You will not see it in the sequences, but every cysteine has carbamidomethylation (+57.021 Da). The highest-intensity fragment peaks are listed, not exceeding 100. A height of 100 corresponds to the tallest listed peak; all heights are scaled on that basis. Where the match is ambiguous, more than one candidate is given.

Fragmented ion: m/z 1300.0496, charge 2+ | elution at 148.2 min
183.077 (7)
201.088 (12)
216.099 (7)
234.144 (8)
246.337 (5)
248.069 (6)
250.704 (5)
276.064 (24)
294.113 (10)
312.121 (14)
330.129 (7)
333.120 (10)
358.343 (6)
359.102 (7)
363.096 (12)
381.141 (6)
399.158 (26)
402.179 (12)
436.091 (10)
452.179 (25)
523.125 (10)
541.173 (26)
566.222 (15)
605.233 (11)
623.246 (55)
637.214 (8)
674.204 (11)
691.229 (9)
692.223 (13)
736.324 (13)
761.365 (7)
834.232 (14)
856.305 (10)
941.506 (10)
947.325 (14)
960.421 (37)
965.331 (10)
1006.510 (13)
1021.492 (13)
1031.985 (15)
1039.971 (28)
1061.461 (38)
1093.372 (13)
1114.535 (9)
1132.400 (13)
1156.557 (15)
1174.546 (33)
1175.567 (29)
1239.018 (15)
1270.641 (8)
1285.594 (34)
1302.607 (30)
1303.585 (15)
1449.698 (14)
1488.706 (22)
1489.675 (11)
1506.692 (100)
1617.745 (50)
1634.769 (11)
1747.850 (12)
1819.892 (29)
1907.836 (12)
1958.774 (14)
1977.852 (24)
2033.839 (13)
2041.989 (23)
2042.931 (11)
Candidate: EAESCDCLQGFQLTHSLGGGTGSGM, probability 99%
Precursor mass error: +2.4 ppm; Intensity explained: 69%; Cleavages seen: 16 of 24; Precursor neutral mass: 2598.085 Da
Peak annotations: b2-18 (183.077); b2 (201.088); GGT internal (216.099); SC internal (248.069); CD internal (276.064); y3 (294.113); b3-18 (312.121); b3 (330.129); y4-18 (333.120); SCD internal (363.096); b4-18 (399.158); CLQ internal (402.179); CDC internal (436.091); y5 (452.179); SCDC internal (523.125); y7 (566.222); y8-18 (605.233); y8 (623.246); b6-18 (674.204); b6 (692.223); y9 (736.324); b7-18 (834.232); b8-18 (947.325); y11 (960.421); b8 (965.331); y12 (1061.461); b9 (1093.372); b10-18 (1132.400); y13-18 (1156.557); y13 (1174.546); y14-17 (1285.594); y14 (1302.607); y15 (1449.698); y16-18 (1488.706); y16-17 (1489.675); y16 (1506.692); y17-17 (1617.745); y17 (1634.769); y18 (1747.850); y19 (1907.836); b18 (2033.839)

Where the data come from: The sample originates from Homo sapiens. Conditions of this sample: material: peripheral blood mononuclear cell nuclear extract; treatment: none (nuclear proteome); extract: nuclear extract, FASP digest; method: label-free, SAX fractionation; fraction: SAX pH 3. Fragmentation = HCD.